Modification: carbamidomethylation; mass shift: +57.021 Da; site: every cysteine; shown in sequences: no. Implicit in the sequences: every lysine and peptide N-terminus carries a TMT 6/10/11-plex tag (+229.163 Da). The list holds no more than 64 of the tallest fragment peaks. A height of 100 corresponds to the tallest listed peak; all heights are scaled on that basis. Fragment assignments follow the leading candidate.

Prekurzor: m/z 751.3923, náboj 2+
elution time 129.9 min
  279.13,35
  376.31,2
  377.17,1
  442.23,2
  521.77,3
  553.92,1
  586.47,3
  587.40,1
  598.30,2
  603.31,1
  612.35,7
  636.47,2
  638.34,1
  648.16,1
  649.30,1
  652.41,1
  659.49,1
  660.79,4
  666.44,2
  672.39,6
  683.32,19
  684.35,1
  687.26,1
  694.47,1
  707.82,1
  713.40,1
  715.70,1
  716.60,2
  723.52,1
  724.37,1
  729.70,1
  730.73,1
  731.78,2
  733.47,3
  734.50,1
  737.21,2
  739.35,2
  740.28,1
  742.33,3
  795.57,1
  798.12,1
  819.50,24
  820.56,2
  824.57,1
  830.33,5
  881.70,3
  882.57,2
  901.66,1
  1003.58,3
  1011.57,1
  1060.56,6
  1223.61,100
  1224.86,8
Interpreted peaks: 279.13 -> y2; 672.39 -> b4; 683.32 -> y6; 684.35 -> y6+i; 742.33 -> p-18(2+); 819.50 -> b5; 820.56 -> b5+i; 830.33 -> y7; 1003.58 -> b7; 1060.56 -> b8; 1223.61 -> b9
Putative IDs: {"LSLEFPSGYPY": 0.99}
Monoisotopic mass: 1500.7703 Da
Error: -0.2 ppm
Matched intensity: 72%
Bonds covered: 5 of 10
Precursor neutral mass: 1500.770 Da
Peptide ends: one end was not made by the enzyme

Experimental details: Source species: Homo sapiens. Experimental condition: fraction: 17. Proteolysis: trypsin. Fragmentation by CID; spectra measured on Orbitrap Fusion Lumos. Expect fragment mass errors of up to 0.5 m/z.